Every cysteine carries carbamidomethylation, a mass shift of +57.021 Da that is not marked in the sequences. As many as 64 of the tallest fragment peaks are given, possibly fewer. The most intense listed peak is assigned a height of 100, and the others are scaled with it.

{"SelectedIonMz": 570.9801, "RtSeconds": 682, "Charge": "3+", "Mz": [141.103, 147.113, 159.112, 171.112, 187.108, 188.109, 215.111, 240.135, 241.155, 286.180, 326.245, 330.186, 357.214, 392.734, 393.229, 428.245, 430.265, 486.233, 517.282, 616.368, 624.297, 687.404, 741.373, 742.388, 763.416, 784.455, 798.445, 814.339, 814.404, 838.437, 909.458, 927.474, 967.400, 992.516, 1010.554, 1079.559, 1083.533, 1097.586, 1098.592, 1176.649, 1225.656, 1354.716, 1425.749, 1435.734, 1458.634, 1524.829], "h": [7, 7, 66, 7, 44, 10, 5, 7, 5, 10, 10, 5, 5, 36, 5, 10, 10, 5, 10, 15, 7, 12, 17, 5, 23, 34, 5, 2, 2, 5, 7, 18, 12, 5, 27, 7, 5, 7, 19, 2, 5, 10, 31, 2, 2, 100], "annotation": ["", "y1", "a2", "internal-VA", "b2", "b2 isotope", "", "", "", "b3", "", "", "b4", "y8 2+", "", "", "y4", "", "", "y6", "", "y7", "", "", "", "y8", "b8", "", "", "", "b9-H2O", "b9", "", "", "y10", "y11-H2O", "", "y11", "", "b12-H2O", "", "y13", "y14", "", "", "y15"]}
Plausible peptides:
#1 SVVAEKSPEPAVSSPVK, very high
Elemental formula: C75H127N19O26
Calculated monoisotopic mass: 1709.9200 Da
Bond coverage: 11 of 16
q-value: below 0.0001
Measured neutral mass: 1709.918 Da
Order taken from the database: S1-V2, E5-K6, V12-S13, S14-V16

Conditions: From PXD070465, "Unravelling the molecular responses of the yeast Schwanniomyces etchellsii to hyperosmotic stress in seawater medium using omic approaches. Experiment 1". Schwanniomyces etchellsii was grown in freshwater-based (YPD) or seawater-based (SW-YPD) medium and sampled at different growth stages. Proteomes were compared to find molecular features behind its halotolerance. Sample conditions: organism: Schwanniomyces etchellsii; strain: CECT 11406; material: yeast cells. The protease used was trypsin. The instrument used was TripleTOF 6600+.